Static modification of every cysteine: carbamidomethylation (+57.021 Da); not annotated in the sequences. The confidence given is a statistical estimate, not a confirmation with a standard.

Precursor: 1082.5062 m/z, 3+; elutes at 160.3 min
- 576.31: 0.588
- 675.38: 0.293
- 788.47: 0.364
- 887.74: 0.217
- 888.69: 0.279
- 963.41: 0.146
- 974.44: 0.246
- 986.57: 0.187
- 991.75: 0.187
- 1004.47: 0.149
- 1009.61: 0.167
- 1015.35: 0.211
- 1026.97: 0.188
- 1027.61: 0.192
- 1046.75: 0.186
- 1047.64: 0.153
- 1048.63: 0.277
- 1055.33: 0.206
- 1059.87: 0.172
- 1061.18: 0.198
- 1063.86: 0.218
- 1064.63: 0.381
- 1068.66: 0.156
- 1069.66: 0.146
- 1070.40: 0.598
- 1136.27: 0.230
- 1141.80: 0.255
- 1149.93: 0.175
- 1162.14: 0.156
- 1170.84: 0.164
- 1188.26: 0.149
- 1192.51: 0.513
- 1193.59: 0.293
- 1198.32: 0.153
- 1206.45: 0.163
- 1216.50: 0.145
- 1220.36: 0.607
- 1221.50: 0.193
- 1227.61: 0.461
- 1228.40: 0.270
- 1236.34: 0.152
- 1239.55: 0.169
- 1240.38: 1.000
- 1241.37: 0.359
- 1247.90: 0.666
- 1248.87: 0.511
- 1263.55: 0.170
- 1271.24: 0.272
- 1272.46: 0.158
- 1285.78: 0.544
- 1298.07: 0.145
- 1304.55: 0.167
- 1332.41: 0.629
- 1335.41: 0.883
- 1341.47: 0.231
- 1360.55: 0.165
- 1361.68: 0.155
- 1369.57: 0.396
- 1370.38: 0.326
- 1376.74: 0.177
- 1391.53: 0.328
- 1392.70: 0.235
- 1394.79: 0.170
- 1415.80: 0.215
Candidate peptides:
1) NYDGDVQSDVVAQGYGSLGLMTSVLVCPDGK with an M+1 precursor (60%)
2) NYDGDVQSDVVAQ(deam)GYGSLGLMTSVLVCPDGK (25%)
3) another sequence or form (15%)
Explained peaks, assuming the first: 576.31 [y5], 675.38 [y6], 788.47 [y7], 963.41 [b19^2+], 974.44 [y9], 991.75 [y19^2+], 1026.97 [y20^2+], 1136.27 [b22^2+], 1192.51 [b11], 1193.59 [b11 isotope], 1220.36 [b24-H2O^2+], 1263.55 [b12], 1285.78 [b25^2+], 1335.41 [b26^2+], 1376.74 [y13], 1391.53 [b13], 1392.70 [b13 isotope]

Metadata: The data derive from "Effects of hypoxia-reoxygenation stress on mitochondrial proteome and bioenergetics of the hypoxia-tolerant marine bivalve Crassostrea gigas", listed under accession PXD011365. The sample was obtained from Magallana gigas. Conditions of this sample: material: gill mitochondria; extract: phosphoprotein-enriched mitochondrial proteins. The peptides come from proteins digested with trypsin. Fragmented using CID. Low-resolution MS/MS; allow 0.5 m/z on fragment masses.